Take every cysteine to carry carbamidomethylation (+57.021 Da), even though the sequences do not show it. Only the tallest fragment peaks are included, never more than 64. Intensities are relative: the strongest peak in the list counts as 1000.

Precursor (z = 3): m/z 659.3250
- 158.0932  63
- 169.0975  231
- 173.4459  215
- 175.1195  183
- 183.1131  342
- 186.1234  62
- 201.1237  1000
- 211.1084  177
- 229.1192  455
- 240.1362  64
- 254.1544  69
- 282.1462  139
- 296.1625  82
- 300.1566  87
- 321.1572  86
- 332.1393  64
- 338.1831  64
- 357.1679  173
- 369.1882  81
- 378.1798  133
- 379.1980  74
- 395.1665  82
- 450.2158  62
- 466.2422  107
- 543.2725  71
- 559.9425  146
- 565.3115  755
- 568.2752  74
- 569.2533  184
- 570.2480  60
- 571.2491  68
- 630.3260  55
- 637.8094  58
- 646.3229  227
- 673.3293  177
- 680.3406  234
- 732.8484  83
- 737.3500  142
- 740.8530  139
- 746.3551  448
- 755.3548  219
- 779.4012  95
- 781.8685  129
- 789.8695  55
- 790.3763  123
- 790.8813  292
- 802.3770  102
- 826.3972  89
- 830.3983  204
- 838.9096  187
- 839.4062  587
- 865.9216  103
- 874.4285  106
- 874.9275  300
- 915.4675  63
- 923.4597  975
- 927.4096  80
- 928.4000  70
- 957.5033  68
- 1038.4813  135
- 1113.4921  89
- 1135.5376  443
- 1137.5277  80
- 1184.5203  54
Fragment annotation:
y1: 175.1195
y2: 338.1831
y3: 466.2422
y4: 565.3115
y5: 680.3406
y6: 779.4012
y8: 923.4597
y14^2: 838.9096
y15^2: 874.4285
b2: 229.1192
b3: 300.1566
y1-17: 158.0932
y2-17: 321.1572
y12-17^2: 746.3551
y13-17^2: 781.8685
y14-17^2: 830.3983
y15-17^2: 865.9216
b2-18: 211.1084
b3-18: 282.1462
b4-18: 379.1980
a2: 201.1237
internal-AP: 169.0975
internal-APA: 240.1362
internal-PAW[+31.9898]R: 543.2725
Proposed sequence: EVAPAW[+31.9898]RPNGSVDVQYR, probable, 85%
Chemical formula: C86H130N26O28 | Monoisotopic mass: 1974.9548 Da | Precursor mass error: -0.8 ppm | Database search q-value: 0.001 | Protein's organism: Fusobacterium nucleatum

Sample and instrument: Derived from Fusobacterium nucleatum subsp. nucleatum ATCC 23726. Sample conditions: strain: ATCC 23726. The digestion used trypsin. Acquired on Orbitrap Fusion with HCD.